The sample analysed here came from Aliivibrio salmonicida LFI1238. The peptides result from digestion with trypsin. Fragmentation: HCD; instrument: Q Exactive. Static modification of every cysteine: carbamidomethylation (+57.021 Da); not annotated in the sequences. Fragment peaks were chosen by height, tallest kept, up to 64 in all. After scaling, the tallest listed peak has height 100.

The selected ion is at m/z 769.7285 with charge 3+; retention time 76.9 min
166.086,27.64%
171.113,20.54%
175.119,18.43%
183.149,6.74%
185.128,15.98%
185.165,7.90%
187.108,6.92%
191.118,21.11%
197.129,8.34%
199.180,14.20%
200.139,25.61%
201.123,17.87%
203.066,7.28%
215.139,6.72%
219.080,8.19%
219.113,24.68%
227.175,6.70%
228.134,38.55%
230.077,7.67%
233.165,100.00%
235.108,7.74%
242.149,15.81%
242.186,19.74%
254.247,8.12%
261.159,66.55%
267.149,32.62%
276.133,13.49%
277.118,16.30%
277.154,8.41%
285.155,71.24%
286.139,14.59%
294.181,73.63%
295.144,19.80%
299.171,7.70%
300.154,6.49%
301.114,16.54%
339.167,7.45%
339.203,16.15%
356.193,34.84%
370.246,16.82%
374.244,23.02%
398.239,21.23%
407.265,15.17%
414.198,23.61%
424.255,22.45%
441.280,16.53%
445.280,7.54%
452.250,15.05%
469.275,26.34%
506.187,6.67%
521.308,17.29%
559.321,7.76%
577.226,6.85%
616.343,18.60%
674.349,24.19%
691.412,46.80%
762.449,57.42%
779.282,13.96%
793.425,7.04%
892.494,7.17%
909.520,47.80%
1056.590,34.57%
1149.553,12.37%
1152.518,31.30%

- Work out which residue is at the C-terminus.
  F (phenylalanine).

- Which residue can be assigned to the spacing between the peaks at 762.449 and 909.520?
  The residue matching the gap of 147.071 is phenylalanine (F), residue mass 147.068.

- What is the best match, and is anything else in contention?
  FILANDFESDVFFAGLNLKF (prob. 99%)

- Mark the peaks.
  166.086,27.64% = y1
171.113,20.54% = int GL
175.119,18.43% = ?
183.149,6.74% = ?
185.128,15.98% = int LA
185.165,7.90% = ?
187.108,6.92% = ?
191.118,21.11% = int FA-CO
197.129,8.34% = ?
199.180,14.20% = int IL-CO
200.139,25.61% = int LN-CO
201.123,17.87% = ?
203.066,7.28% = int SD
215.139,6.72% = ?
219.080,8.19% = ?
219.113,24.68% = int FA
227.175,6.70% = int IL
228.134,38.55% = int LN
230.077,7.67% = int ND
233.165,100.00% = a2
235.108,7.74% = ?
242.149,15.81% = int AGL
242.186,19.74% = int LK
254.247,8.12% = ?
261.159,66.55% = b2
267.149,32.62% = int FF-CO
276.133,13.49% = int FAG
277.118,16.30% = int FE
277.154,8.41% = y2-NH3
285.155,71.24% = int GLN
286.139,14.59% = ?
294.181,73.63% = y2
295.144,19.80% = int FF
299.171,7.70% = int LAN
300.154,6.49% = ?
301.114,16.54% = int AND
339.167,7.45% = ?
339.203,16.15% = ?
356.193,34.84% = int AGLN
370.246,16.82% = ?
374.244,23.02% = b3
398.239,21.23% = int GLNL
407.265,15.17% = y3
414.198,23.61% = int LAND
424.255,22.45% = ?
441.280,16.53% = ?
445.280,7.54% = b4
452.250,15.05% = ?
469.275,26.34% = ?
506.187,6.67% = int NDFE
521.308,17.29% = y4
559.321,7.76% = b5
577.226,6.85% = ?
616.343,18.60% = ?
674.349,24.19% = b6
691.412,46.80% = y6
762.449,57.42% = y7
779.282,13.96% = ?
793.425,7.04% = ?
892.494,7.17% = y8-NH3
909.520,47.80% = y8
1056.590,34.57% = y9
1149.553,12.37% = ?
1152.518,31.30% = b10

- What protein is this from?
  Outer membrane protein (VSAL_I3038, B6EHE3), residues 161 to 180.

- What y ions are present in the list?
  y1, y2, y3, y4, y6, y7, y8 and y9.

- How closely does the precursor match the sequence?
  Theoretical m/z 769.7281; mass error +0.6 ppm.

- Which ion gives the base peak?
  m/z 233.165 is identified as a2, representing the first 2 residues (FI), charge 1+, minus CO.